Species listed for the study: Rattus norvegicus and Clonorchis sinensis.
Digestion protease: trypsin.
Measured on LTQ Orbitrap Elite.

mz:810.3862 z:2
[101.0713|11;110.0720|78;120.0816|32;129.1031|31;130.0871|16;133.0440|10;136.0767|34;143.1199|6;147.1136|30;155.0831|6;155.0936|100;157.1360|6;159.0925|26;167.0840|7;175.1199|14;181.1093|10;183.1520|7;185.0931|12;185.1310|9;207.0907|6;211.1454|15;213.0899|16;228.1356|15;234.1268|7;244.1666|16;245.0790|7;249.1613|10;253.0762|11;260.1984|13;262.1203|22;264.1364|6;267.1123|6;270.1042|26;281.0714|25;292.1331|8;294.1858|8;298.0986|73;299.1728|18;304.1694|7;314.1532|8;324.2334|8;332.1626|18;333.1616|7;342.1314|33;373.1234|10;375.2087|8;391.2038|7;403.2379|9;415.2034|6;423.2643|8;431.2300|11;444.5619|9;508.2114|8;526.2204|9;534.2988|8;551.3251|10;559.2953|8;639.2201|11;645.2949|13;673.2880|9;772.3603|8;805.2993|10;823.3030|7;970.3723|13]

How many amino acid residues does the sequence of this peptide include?
Peptide length = 13 residues.

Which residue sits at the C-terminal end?
Residue: lysine (K).

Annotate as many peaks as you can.
147.1136  y1+ +K
260.1984  y2+ +I
423.2643  y3+ +Y
551.3251  y4+ +Q
298.0986  b2+ +HC(+57.02)
639.2201  b5+ +PDE
823.3030  b7+ +PS
970.3723  b8+ +F
129.1031  y1-H2O+
130.0871  y1-NH3+
534.2988  y4-NH3+
805.2993  b7-H2O+
526.2204  b9-H2O++
270.1042  a2+
314.1532  internal PSF-H2O
332.1626  internal PSF
342.1314  internal PDE
431.2300  internal PSFV
673.2880  internal PDEPSF
101.0713  immonium Q
110.0720  immonium H
120.0816  immonium F
133.0440  immonium C(cam)
136.0767  immonium Y

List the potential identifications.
{"HC(+57.02)PDEPSFVQYIK": "99%"}

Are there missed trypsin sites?
Zero.

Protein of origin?
Tegument antigen (CSKR_108225, A0A8T1MSG8, Clonorchis sinensis), residues 108 to 120 (other genes whose proteins hold it: 1).

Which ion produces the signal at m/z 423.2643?
Ion: y3+. m/z: 423.2643. Corresponds to the last 3 residues (YIK), charge 1+.